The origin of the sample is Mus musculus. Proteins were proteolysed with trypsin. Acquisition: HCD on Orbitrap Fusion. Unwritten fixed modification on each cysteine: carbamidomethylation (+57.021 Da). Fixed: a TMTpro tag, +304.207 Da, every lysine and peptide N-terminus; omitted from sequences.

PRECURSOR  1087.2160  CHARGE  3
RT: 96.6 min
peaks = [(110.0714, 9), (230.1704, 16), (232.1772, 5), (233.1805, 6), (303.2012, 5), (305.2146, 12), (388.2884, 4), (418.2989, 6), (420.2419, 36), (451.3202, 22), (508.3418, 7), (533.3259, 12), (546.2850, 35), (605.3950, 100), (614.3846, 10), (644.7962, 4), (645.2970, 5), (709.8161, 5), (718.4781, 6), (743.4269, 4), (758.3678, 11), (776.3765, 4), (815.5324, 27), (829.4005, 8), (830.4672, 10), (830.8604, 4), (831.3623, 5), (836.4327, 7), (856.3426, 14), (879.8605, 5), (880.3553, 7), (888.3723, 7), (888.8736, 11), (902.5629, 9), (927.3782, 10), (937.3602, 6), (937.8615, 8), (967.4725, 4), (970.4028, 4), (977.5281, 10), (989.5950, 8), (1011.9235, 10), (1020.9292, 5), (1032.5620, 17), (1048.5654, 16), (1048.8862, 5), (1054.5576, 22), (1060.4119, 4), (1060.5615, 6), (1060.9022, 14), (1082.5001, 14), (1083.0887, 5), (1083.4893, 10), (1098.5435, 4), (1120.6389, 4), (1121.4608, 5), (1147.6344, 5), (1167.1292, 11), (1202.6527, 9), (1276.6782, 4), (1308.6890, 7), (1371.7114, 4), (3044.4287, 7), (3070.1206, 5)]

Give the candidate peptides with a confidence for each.
DGS(+79.97)PDAPATPEKEEVAFSEYK
Estimated confidence: 0.99

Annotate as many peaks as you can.
451.3202 = y1, 614.3846 = y2, 743.4269 = y3, 830.4672 = y4, 977.5281 = y5, 1048.5654 = y6, 1147.6344 = y7, 1276.6782 = y8, 1032.5620 = y12^2+, 1083.0887 = y13^2+, 1167.1292 = y15^2+, 1202.6527 = y16^2+, 1308.6890 = y18^2+, 420.2419 = b1, 856.3426 = b5, 927.3782 = b6, 1371.7114 = y20-H3PO4^2+, 546.2850 = b3-H3PO4, 758.3678 = b5-H3PO4, 829.4005 = b6-H3PO4, 1098.5435 = b9-H3PO4, 1054.5576 = p-H3PO4^3+, 305.2146 = intact tag

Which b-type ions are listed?
b1, b5 and b6.

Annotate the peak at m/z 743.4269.
The peak at m/z 743.4269 belongs to y3, i.e. the last 3 residues (EYK), charge 1+.